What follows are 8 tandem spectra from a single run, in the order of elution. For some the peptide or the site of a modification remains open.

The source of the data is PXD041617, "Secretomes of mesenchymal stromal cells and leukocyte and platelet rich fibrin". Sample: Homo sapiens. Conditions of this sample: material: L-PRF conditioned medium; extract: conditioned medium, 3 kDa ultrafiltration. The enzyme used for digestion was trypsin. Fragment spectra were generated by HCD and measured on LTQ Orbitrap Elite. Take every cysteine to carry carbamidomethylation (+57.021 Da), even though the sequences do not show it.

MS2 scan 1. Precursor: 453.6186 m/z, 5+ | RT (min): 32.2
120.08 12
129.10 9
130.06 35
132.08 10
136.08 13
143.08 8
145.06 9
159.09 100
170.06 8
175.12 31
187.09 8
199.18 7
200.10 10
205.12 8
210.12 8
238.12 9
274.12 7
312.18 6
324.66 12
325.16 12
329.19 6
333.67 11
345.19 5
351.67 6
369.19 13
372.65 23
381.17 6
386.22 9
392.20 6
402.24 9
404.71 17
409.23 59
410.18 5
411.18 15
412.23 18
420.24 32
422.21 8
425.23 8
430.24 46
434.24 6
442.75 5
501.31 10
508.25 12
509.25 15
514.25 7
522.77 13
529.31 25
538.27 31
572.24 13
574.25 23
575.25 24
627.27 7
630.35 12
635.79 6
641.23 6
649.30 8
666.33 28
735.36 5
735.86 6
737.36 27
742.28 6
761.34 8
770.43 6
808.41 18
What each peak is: 143.08 is internal AA | 159.09 is imm W | 175.12 is y1 | 200.10 is internal AQ | 205.12 is y3^2 | 238.12 is internal GT[Dehydrated]P | 312.18 is y2 | 324.66 is y5-H2O^2 | 325.16 is y5-NH3^2 | 329.19 is b3 | 333.67 is y5^2 | 369.19 is y6^2 | 392.20 is y3-NH3 | 404.71 is y7^2 | 409.23 is y3 | 412.23 is b4-H2O | 425.23 is b9-H2O^2 | 430.24 is b4 | 434.24 is b9^2 | 501.31 is a5 | 514.25 is b10^2 | 529.31 is b5 | 538.27 is y4 | 627.27 is b12-NH3^2 | 630.35 is b6 | 635.79 is b12^2 | 649.30 is y5-NH3 | 666.33 is y5 | 737.36 is y6 | 770.43 is b8 | 808.41 is y7
Shortlist:
- RATTVTGT[Dehydrated]PCQDWAAQEPHR - leaning
- RATTVT[Dehydrated]GTPCQDWAAQEPHR - doubtful
- RATTVTGTPCQD[Dehydrated]WAAQEPHR - doubtful
Observed mass: 2263.057 Da

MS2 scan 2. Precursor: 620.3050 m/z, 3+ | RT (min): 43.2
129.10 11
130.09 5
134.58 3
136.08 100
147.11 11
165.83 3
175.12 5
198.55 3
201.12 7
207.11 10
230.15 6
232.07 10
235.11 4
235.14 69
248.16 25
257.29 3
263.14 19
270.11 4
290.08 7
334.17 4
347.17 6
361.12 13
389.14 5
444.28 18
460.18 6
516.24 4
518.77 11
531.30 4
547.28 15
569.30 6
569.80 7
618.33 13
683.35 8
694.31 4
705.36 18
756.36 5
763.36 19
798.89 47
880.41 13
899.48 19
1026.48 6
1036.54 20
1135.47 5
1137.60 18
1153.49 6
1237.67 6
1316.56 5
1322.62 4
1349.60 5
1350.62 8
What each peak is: 129.10 is y1-H2O | 130.09 is y1-NH3 | 136.08 is imm Y | 147.11 is y1 | 201.12 is internal VT | 230.15 is y2-H2O | 232.07 is internal AC | 235.14 is a2 | 248.16 is y2 | 263.14 is b2 | 290.08 is internal CE | 334.17 is b3 | 361.12 is internal ACE | 444.28 is y4 | 460.18 is internal ACEV | 518.77 is y10^2 | 531.30 is y5 | 569.30 is y11^2 | 569.80 is y11^2 isotope | 683.35 is y13^2 | 763.36 is y14^2 | 798.89 is y15^2 | 880.41 is y16^2 | 899.48 is y9 | 1036.54 is y10 | 1137.60 is y11
Shortlist:
- VYACEVTHQ[Ammonia-loss]GLSSPVTK - leaning
Observed mass: 1857.893 Da

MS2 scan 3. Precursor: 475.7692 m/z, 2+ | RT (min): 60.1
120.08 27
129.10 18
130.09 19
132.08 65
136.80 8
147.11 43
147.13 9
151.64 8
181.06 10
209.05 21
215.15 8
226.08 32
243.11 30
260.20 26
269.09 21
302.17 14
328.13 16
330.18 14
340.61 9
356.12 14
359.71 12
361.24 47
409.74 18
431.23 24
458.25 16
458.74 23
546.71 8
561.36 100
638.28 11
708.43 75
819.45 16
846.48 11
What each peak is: 120.08 is imm F | 129.10 is y1-H2O | 130.09 is y1-NH3 | 147.11 is y1 | 226.08 is b2-NH3 | 243.11 is b2 | 260.20 is y2 | 302.17 is internal STL | 409.74 is y7-H2O^2 | 561.36 is y5 | 708.43 is y6 | 819.45 is y7-NH3
Shortlist:
- NQFSTLLK - confident
Modified residues: none; Calculated monoisotopic mass: 949.5233 Da; Mass error: +0.6 ppm; Intensity explained: 54%; Bonds covered: 4 of 7; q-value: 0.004; Observed mass: 949.524 Da

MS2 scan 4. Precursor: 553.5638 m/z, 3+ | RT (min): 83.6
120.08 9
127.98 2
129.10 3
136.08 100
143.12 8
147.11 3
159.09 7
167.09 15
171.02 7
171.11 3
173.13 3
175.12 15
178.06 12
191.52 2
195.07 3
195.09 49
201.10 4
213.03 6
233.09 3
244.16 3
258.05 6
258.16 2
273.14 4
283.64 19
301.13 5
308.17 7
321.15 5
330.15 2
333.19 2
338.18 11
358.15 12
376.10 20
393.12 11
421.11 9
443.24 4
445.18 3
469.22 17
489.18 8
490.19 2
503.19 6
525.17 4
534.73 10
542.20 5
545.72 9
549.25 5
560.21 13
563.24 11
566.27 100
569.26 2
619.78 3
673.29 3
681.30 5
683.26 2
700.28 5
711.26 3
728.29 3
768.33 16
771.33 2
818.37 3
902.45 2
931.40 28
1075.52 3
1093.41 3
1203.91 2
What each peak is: 136.08 is imm Y | 143.12 is internal LG-CO | 167.09 is internal GH-CO | 171.11 is internal LG | 175.12 is y1 | 195.09 is internal GH | 258.05 is b2 | 273.14 is internal HY-CO | 283.64 is y4^2 | 301.13 is internal HY | 308.17 is internal LGH | 321.15 is y2-NH3 | 338.18 is y2 | 358.15 is internal GHY | 393.12 is a3 | 421.11 is b3 | 445.18 is internal GHYS | 469.22 is y3 | 503.19 is internal HYSD | 534.73 is y8^2 | 549.25 is y4-NH3 | 563.24 is y9^2 | 566.27 is y4 | 619.78 is y10^2 | 681.30 is y5 | 700.28 is a6 | 711.26 is b6-NH3 | 728.29 is b6 | 768.33 is y6 | 931.40 is y7 | 1093.41 is b9
Shortlist:
- CN[Ammonia-loss]YLGHYSDPMYR - leaning
Observed mass: 1657.670 Da

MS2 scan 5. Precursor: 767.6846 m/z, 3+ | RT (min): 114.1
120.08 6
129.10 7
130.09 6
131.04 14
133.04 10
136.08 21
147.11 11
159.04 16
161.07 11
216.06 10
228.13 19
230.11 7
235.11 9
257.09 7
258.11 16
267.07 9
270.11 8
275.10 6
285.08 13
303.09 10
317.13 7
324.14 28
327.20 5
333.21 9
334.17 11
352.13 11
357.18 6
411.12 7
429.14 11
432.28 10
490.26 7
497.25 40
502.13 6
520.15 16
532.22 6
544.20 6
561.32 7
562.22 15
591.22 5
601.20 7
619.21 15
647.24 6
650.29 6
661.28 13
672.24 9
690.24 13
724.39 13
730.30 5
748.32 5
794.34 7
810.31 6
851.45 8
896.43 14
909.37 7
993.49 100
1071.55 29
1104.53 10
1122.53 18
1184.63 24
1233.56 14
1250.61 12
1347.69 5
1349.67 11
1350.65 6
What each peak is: 129.10 is y1-H2O | 130.09 is y1-NH3 | 131.04 is a1 | 133.04 is imm C(cam) | 136.08 is imm Y | 147.11 is y1 | 159.04 is b1 | 216.06 is b2 | 228.13 is internal VQ | 230.11 is internal QE-CO | 235.11 is internal AY | 258.11 is internal QE | 270.11 is internal PGD | 275.10 is a3 | 285.08 is b3-H2O | 303.09 is b3 | 317.13 is internal CGV | 327.20 is internal VVQ | 333.21 is y3 | 334.17 is internal VAY | 357.18 is internal VQE | 432.28 is y4 | 490.26 is internal YVVQ | 497.25 is y9^2 | 502.13 is b5-H2O | 520.15 is b5 | 561.32 is y5 | 562.22 is internal PGDYE | 591.22 is a6 | 601.20 is b6-H2O | 619.21 is b6 | 661.28 is internal PGDYEV | 672.24 is b7-H2O | 724.39 is y6 | 896.43 is y8 | 993.49 is y9 | 1104.53 is y10-H2O | 1122.53 is y10 | 1233.56 is y11-NH3 | 1349.67 is y12
Shortlist:
- [Carbamyl]-DGSCGVAYVVQEPGDYEVSVK - fairly confident
Modified residues: carbamylation on the N-terminus; Calculated monoisotopic mass: 2300.0267 Da; Mass error: +2.3 ppm; Intensity explained: 69%; Bonds covered: 14 of 20; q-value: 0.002; Observed mass: 2300.032 Da

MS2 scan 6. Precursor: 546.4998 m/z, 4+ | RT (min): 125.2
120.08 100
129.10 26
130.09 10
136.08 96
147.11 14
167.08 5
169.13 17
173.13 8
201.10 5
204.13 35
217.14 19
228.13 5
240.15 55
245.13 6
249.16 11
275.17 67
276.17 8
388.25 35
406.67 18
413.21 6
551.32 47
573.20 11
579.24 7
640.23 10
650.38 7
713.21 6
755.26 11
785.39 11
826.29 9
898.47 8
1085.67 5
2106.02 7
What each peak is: 120.08 is imm F | 129.10 is y1-H2O | 130.09 is y1-NH3 | 136.08 is imm Y | 147.11 is y1 | 204.13 is y2 | 217.14 is a2 | 245.13 is b2 | 275.17 is y3 | 276.17 is y5^2 | 388.25 is y4 | 551.32 is y5 | 640.23 is b6 | 650.38 is y6 | 755.26 is b7 | 826.29 is b8
Shortlist:
- IMNGEADAMSLDGGFVYIAGK with an aluminium ion in place of three protons (+23.958 Da); the site is not settled - fairly confident
Observed mass: 2181.970 Da

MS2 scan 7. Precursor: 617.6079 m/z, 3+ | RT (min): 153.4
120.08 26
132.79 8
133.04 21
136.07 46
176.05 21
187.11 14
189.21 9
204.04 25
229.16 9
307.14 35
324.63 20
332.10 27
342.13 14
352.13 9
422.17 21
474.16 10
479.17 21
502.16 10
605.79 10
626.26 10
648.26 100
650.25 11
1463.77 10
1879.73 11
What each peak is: 120.08 is imm F | 133.04 is imm C(cam) | 136.07 is imm Y | 176.05 is a1 | 204.04 is b1 | 307.14 is y2 | 324.63 is y5^2 | 332.10 is b2 | 422.17 is y3 | 479.17 is b3 | 502.16 is internal PEDC | 648.26 is y5
Shortlist:
- [Carbamyl]-CQFFTYSLLPEDCK - tentative
Observed mass: 1849.802 Da

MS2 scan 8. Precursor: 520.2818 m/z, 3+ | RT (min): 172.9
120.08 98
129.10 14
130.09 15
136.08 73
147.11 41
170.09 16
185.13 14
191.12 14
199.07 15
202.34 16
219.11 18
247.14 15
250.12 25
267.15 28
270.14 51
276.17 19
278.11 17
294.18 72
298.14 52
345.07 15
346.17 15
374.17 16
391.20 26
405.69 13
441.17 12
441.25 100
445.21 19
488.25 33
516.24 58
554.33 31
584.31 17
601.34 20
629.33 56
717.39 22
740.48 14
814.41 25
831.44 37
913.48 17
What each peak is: 120.08 is imm F | 129.10 is y1-H2O | 130.09 is y1-NH3 | 136.08 is imm Y | 147.11 is y1 | 185.13 is internal AL | 191.12 is internal FA-CO | 199.07 is b2 | 219.11 is internal FA | 247.14 is internal VF | 250.12 is internal NY-CO | 270.14 is a3 | 276.17 is y2-H2O | 278.11 is internal NY | 294.18 is y2 | 298.14 is b3 | 391.20 is internal NYI | 441.25 is y3 | 445.21 is b4 | 488.25 is a5 | 516.24 is b5 | 554.33 is y4 | 601.34 is a6 | 629.33 is b6 | 717.39 is y5 | 814.41 is y6-NH3 | 831.44 is y6 | 913.48 is y7-NH3
Shortlist:
- DT[Dehydrated]VFALVNYIFFK - tentative
- D[Dehydrated]TVFALVNYIFFK - doubtful
Observed mass: 1557.824 Da